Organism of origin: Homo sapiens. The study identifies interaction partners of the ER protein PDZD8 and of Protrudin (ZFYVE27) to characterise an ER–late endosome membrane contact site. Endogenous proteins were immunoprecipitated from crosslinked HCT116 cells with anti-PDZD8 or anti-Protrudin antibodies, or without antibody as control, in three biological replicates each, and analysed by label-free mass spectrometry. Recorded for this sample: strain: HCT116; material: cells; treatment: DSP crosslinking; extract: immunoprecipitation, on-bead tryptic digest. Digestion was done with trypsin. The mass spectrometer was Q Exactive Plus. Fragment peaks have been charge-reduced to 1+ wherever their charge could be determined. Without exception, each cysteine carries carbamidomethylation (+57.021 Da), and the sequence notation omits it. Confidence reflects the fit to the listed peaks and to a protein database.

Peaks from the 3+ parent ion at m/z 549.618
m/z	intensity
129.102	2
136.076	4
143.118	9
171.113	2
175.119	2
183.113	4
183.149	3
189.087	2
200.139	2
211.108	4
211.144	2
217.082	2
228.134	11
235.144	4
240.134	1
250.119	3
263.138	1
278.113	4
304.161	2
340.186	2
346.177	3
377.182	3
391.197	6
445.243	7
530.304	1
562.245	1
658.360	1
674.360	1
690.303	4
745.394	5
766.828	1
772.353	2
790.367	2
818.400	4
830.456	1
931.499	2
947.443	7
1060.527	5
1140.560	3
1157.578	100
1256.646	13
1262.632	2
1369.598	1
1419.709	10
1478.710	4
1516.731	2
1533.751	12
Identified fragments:
1157.578  y9
1256.646  y10
1533.751  y12
228.134  b2
1419.709  y11
947.443  y7
391.197  b3
1060.527  y8
278.113  NY internal
235.144  YV-CO internal
690.303  y5
818.400  y6
211.108  b2-NH3
136.076  imm(Y)
183.149  PL-CO internal
377.182  NYV internal
1140.560  y9-NH3
250.119  NY-CO internal
175.119  y1
211.144  PL internal
304.161  y2
340.186  PLE internal
1516.731  y12-NH3
200.139  a2
263.138  YV internal
562.245  y4
Possible peptides:
1. LNYVPLEKQEEER (high, 99%)
Calculated monoisotopic mass: 1645.8312 Da; Intensity explained: 80%; Bonds covered: 11 of 12; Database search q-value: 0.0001; From protein: Probable ATP-dependent RNA helicase DDX46 (DDX46, Q7L014); Location: 908-920; Taxon: Homo sapiens; Measured neutral mass: 1645.832 Da; Residues the ladder does not order: none